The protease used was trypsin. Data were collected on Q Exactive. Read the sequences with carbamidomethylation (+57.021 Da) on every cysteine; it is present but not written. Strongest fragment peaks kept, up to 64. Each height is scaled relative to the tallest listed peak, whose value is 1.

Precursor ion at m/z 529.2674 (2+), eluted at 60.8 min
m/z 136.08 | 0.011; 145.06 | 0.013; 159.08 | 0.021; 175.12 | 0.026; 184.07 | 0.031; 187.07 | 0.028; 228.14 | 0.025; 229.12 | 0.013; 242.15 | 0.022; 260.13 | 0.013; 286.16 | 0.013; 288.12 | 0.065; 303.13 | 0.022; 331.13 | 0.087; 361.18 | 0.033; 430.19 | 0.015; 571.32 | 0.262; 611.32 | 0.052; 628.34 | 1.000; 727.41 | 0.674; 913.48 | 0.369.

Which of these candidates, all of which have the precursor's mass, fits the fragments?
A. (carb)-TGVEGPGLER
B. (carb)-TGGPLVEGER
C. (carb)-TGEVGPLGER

(C)
Series b and y, matched ions: 7 for A, 4 for B and 10 for C.

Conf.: very likely
Fragment assignments: 175.12 y(1) +R; 361.18 y(3) +GE; 571.32 y(5) +PL; 286.16 y(5)++; 628.34 y(6) +G; 727.41 y(7) +V; 913.48 y(9) +GE; 145.06 b(1) +(carb)-T; 331.13 b(3) +GE; 430.19 b(4) +V; 611.32 y(6)-NH3; 184.07 b(2)-H2O; 303.13 a(3); 159.08 int(GE-CO); 187.07 int(GE); 229.12 int(EV)